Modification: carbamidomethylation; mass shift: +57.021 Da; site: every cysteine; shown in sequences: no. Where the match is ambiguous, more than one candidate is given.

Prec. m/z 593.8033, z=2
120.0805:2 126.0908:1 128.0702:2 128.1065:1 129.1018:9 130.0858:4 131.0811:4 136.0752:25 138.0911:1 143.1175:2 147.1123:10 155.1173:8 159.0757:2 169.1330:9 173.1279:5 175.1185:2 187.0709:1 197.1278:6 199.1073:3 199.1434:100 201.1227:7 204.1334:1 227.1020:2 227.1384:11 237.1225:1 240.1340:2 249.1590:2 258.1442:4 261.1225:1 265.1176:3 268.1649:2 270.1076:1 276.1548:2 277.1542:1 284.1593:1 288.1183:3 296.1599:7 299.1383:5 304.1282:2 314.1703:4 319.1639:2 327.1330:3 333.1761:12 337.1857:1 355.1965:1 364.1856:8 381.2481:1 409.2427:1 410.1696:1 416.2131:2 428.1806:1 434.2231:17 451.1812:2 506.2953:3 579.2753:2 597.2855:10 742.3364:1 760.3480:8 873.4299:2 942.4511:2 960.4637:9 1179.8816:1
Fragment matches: 147.1123 -> y1, 276.1548 -> y2, 333.1761 -> y3, 434.2231 -> y4, 597.2855 -> y5, 760.3480 -> y6, 873.4299 -> y7, 960.4637 -> y8, 227.1384 -> b2, 314.1703 -> b3, 129.1018 -> y1-H2O, 130.0858 -> y1-NH3, 258.1442 -> y2-H2O, 416.2131 -> y4-H2O, 579.2753 -> y5-H2O, 742.3364 -> y6-H2O, 942.4511 -> y8-H2O, 296.1599 -> b3-H2O, 409.2427 -> b4-H2O, 199.1434 -> a2, 131.0811 -> TG-CO internal, 159.0757 -> TG internal, 173.1279 -> IS-CO internal, 187.0709 -> GE internal, 201.1227 -> IS internal, 237.1225 -> YT-CO internal, 249.1590 -> LY-CO internal, 265.1176 -> YT internal, 270.1076 -> TGE-H2O internal, 277.1542 -> LY internal, 288.1183 -> TGE internal, 299.1383 -> YY-CO internal, 327.1330 -> YY internal, 364.1856 -> SLY internal, 410.1696 -> YYT-H2O internal, 428.1806 -> YYT internal, 451.1812 -> YTGE internal, 136.0752 -> immonium Y
Sequence: [Delta:H(2)C(2)]-SISLYYTGEK
Estimated probability: 0.85
Alternative assignments: none of these (0.15)
Matched intensity: 83% | Backbone bonds with an ion: 8 of 9 | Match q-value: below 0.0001 | Taxon: Homo sapiens | Measured neutral mass: 1185.592 Da | Residues the ladder does not order: S1-I2

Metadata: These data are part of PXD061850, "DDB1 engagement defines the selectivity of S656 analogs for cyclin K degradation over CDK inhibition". The biological source of the sample is Homo sapiens. Digested with trypsin. Note that the data were acquired on Q Exactive HF with HCD fragmentation.